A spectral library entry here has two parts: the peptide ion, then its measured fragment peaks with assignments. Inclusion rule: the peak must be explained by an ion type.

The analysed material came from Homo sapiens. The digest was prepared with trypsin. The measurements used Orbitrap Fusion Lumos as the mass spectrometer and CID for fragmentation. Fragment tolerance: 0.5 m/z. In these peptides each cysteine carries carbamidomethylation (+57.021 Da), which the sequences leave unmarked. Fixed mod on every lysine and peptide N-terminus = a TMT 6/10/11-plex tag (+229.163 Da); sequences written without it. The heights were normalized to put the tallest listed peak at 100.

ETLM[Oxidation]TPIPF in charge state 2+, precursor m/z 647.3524
263.1	43	y2
376.3	2	y3
473.2	6	y4
638.3	20	p-18^2
720.4	3	b4
821.5	12	b5
1013.6	3	b7-18
1031.5	100	b7
1032.6	4	b7 isotope
Confidence in the match: very strong, 99%

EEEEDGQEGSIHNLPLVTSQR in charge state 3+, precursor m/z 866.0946
488.3	6	b2
491.2	10	y4
582.9	19	y10^2
588.3	5	b8^2
590.3	5	y5
617.3	9	b3
711.5	10	y13^2
746.4	11	b4
785.4	39	b12^2
800.5	100	y7
801.4	10	y7 isotope
842.4	50	b13^2
890.1	9	b14-18^2
899.0	53	b14^2
913.5	31	y8
1004.0	6	b16^2
1027.6	49	y9
1028.5	8	y9 isotope
1046.4	10	b7
1053.5	9	b17^2
1095.1	6	b18-18^2
1164.6	29	y10
1165.6	7	y10 isotope
1175.5	18	b8
1202.6	6	b20-18^2
1301.5	10	b10-18
1319.5	13	b10
1414.5	12	b11-18
1432.6	24	b11
Confidence in the match: very strong, 99%

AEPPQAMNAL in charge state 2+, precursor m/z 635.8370
317.1	33	y3
412.2	71	b2-18
430.2	100	b2
448.2	20	y4
502.2	18	y5-17
519.3	22	y5
627.0	100	p-18^2
752.4	72	b5
823.4	83	b6
841.5	70	y8
954.5	89	b7
1068.5	13	b8
Confidence in the match: very strong, 99%